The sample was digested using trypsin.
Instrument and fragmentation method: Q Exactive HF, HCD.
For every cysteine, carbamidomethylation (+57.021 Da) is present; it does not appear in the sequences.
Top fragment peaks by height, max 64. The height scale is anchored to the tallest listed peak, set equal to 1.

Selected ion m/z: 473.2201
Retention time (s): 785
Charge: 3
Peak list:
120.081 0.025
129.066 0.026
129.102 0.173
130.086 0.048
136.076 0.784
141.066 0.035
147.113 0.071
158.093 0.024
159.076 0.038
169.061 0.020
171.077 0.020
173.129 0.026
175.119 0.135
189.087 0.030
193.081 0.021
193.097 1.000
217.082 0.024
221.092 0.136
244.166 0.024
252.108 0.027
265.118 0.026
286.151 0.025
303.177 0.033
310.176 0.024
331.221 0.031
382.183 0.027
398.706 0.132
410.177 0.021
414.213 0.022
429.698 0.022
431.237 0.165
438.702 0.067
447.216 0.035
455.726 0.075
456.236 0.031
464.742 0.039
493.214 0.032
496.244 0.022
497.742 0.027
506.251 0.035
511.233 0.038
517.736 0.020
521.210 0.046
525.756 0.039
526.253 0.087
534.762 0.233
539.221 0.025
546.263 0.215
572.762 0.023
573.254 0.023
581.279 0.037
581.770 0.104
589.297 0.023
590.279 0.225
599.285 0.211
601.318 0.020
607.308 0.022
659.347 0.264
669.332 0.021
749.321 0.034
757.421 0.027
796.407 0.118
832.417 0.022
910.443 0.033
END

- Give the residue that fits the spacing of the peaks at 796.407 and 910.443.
  The observed gap, 114.036, agrees with the residue mass of asparagine (N), 114.043.

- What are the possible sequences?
  GYEGTNHLDQQR [high, 99%]

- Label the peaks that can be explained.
  136.076 -> Imm-Y | 141.066 -> int GT-H2O | 158.093 -> y1-NH3+ | 159.076 -> int GT | 175.119 -> y1+ | 193.097 -> a2+ | 221.092 -> b2+ | 252.108 -> int NH | 265.118 -> y4-NH3++ | 286.151 -> y2-NH3+ | 303.177 -> y2+ | 398.706 -> y6++ | 410.177 -> int GTNH | 414.213 -> y3-NH3+ | 431.237 -> y3+ | 447.216 -> y7-NH3++ | 455.726 -> y7++ | 497.742 -> y8-NH3++ | 506.251 -> y8++ | 525.756 -> y9-H2O++ | 526.253 -> y9-NH3++ | 534.762 -> y9++ | 546.263 -> y4+ | 590.279 -> y10-H2O++ | 599.285 -> y10++ | 659.347 -> y5+ | 796.407 -> y6+ | 910.443 -> y7+

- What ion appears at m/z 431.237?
  Peak at m/z 431.237, assigned y3+: the last 3 residues (QQR), charge 1+.